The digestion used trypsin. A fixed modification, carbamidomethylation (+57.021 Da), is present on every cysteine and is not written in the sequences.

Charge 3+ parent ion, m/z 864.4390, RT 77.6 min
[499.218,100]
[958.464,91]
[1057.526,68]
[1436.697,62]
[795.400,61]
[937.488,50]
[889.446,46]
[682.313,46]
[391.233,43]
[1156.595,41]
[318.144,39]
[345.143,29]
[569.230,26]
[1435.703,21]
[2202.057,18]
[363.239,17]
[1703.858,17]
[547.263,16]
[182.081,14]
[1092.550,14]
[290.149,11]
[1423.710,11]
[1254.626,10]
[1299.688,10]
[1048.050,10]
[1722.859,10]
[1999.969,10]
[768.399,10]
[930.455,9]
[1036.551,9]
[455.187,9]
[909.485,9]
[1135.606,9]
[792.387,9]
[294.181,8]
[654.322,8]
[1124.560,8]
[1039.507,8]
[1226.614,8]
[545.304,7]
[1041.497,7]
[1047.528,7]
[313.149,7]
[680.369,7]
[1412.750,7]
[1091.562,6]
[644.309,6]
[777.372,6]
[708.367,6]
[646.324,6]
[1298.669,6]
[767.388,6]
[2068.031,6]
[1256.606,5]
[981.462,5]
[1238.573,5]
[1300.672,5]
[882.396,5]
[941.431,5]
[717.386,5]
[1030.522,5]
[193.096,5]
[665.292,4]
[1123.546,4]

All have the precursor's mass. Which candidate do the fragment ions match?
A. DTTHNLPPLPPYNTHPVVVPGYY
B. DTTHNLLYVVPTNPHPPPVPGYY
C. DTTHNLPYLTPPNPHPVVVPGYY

Result: B, DTTHNLLYVVPTNPHPPPVPGYY.

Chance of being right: 99%
Peak labels:
- 182.081: y(1)
- 345.143: y(2)
- 499.218: y(4)
- 792.387: y(7)
- 889.446: y(8)
- 1123.546: y(10)
- 1435.703: y(13)
- 455.187: b(4)
- 569.230: b(5)
- 682.313: b(6)
- 795.400: b(7)
- 958.464: b(8)
- 1057.526: b(9)
- 1156.595: b(10)
- 665.292: b(6)-NH3
- 941.431: b(8)-NH3
- 1039.507: b(9)-H2O
- 654.322: a(6)
- 294.181: int. PPV
- 313.149: int. PTN
- 318.144: int. PGY
- 391.233: int. PPPV
- 545.304: int. PPPVPG
- 547.263: int. PTNPH
- 644.309: int. PTNPHP